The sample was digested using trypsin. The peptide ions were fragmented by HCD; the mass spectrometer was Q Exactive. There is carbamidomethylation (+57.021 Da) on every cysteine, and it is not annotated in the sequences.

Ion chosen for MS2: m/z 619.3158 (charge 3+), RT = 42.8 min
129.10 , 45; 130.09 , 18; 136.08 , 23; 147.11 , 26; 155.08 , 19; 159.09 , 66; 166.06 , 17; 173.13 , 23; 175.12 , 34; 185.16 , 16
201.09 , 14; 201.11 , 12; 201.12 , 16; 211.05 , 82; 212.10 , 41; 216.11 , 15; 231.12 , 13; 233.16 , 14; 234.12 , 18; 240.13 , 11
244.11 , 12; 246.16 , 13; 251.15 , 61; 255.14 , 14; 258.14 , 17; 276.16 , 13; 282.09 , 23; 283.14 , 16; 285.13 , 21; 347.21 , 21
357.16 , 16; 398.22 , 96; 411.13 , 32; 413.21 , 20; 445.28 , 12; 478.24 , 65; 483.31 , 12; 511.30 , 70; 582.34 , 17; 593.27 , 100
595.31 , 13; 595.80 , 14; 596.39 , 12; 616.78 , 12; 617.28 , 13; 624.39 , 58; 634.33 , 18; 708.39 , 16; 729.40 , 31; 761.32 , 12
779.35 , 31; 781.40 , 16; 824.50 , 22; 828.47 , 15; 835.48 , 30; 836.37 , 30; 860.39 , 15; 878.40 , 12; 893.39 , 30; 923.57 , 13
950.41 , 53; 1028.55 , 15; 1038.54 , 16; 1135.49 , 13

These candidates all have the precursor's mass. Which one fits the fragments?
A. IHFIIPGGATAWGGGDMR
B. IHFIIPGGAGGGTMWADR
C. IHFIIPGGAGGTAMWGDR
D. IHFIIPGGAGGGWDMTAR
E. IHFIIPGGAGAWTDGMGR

Answer: D

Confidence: almost certain
Fragment ions: 155.08 -> int PG; 159.09 -> W immonium; 175.12 -> y1; 212.10 -> int PGG; 216.11 -> int GW-CO; 244.11 -> int GW; 246.16 -> y2; 251.15 -> b2; 283.14 -> int PGGA; 285.13 -> int HF; 347.21 -> y3; 398.22 -> b3; 478.24 -> y4; 483.31 -> a4; 511.30 -> b4; 593.27 -> y5; 596.39 -> a5; 616.78 -> y13²⁺; 617.28 -> y13²⁺ M+1; 624.39 -> b5; 779.35 -> y6; 835.48 -> b8; 836.37 -> y7; 893.39 -> y8; 950.41 -> y9; 1135.49 -> y12